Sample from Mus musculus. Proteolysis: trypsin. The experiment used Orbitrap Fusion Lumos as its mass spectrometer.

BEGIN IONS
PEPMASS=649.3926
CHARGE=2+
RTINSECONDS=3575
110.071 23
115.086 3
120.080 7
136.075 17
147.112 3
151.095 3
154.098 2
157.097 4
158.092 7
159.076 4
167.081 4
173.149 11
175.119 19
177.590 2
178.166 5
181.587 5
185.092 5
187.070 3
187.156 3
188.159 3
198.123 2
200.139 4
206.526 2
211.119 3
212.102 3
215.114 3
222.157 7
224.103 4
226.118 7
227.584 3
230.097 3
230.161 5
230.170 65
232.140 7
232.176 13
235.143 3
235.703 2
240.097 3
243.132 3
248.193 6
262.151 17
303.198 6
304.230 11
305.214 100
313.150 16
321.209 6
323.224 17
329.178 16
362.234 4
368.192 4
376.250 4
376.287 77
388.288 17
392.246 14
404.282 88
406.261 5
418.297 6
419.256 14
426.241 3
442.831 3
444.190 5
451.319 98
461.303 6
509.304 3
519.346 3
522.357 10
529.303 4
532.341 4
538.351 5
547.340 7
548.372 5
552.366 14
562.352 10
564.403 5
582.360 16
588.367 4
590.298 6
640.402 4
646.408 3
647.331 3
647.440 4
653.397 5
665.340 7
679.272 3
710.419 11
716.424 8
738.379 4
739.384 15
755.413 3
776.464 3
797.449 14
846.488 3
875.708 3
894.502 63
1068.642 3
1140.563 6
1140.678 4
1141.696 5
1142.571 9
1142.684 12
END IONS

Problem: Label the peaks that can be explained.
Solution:
whole tag	305.214
PSGA internal	313.150
a(1)	376.287
b(1)	404.282
PSGAM internal	444.190
y(1)	451.319
y(2)	582.360
b(3)	588.367
y(3)	653.397
y(4)	710.419
b(5)	716.424
y(5)	797.449
y(6)	894.502

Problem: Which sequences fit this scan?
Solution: [+304.2071]-VPSGAMK[+304.2071]
How sure: confident

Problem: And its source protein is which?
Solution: Myc-associated zinc finger protein (Maz, P56671), residues 220 to 226.

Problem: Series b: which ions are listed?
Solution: b1, b3 and b5.

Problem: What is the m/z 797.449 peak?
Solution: m/z 797.449, ion y(5), the last 5 residues (SGAMK), charge 1+.

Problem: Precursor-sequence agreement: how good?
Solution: Error -1.1 ppm vs. calculated m/z 649.3933.